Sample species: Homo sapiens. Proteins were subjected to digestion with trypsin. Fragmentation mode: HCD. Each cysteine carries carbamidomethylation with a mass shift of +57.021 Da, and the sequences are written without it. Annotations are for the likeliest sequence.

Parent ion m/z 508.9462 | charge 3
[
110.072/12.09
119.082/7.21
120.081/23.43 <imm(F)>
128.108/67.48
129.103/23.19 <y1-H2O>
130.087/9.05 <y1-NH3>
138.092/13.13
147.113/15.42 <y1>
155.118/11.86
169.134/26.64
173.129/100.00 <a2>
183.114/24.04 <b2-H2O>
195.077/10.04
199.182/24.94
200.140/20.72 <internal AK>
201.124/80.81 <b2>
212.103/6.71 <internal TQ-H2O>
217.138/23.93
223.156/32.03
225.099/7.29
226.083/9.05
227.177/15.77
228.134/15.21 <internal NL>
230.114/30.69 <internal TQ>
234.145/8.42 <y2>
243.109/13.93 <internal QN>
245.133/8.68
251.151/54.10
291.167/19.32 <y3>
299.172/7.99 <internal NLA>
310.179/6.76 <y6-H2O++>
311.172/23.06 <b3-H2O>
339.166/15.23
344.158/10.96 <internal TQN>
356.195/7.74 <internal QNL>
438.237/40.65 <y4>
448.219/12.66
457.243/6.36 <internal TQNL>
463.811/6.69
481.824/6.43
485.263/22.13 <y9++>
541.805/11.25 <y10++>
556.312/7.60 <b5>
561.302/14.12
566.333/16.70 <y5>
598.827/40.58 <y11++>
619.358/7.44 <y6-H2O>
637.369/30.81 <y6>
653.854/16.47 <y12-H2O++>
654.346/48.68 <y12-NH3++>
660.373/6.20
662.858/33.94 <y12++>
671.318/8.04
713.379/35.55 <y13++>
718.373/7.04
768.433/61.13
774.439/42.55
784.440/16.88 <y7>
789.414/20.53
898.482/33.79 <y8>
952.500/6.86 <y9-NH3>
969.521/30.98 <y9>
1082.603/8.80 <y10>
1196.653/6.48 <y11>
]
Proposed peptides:
1) VTQNLANFAKFGSK, confident
Error: +4.7 ppm | Cleavages seen: 13 of 13 | Protein match: Disabled homolog 2-interacting protein (DAB2IP, Q5VWQ8) | Residues: 557-570 | Species: Homo sapiens | Stretches of unproven order: none